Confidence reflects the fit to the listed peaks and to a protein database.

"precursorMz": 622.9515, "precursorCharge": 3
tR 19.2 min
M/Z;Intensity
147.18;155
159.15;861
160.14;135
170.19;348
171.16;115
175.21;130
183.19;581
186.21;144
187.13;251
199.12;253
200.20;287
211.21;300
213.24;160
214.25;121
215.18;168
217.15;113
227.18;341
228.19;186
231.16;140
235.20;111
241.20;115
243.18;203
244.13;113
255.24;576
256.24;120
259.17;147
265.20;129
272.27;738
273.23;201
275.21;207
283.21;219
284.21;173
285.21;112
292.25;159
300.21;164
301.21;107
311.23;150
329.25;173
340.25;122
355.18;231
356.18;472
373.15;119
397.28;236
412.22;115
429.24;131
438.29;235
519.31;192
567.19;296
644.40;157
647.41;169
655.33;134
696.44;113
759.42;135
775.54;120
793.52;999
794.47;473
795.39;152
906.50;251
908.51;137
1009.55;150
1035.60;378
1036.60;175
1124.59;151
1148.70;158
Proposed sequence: WLEENADTDPEEYKK
Certainty: 0.99
Modifications: none; Formula: C82H119N19O31; Theoretical neutral mass: 1865.8319 Da; Mass error: +0.4 ppm; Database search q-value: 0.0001; From protein: Endoplasmic reticulum chaperone BIP (Hsc70-3, A0A7M6URI6); Species: Apis mellifera; Order not fixed by the main ion series: W1-L2, E4-A6
Peak labels: y1 147.18, imm W 159.15, a2 272.27, y2 275.21, b2 300.21, y6++ 397.28, b3 429.24, y3 438.29, y4 567.19, y11++ or b5-NH3 655.33, y5 696.44, y6 793.52, y6 13C 794.47, y7 908.51, y8 1009.55, y9 1124.59

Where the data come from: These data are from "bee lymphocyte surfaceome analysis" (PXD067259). Sample: Apis mellifera. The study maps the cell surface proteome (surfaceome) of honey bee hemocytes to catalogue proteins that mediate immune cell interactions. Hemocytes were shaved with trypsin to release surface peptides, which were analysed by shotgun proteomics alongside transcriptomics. Experimental condition: material: hemocytes; extract: cell-surface tryptic shaving peptides. Enzyme used for proteolysis: trypsin. Peptides were fragmented with HCD and the spectra were recorded on Orbitrap Exploris 240. The fragment scans are low resolution (about ±0.5 m/z).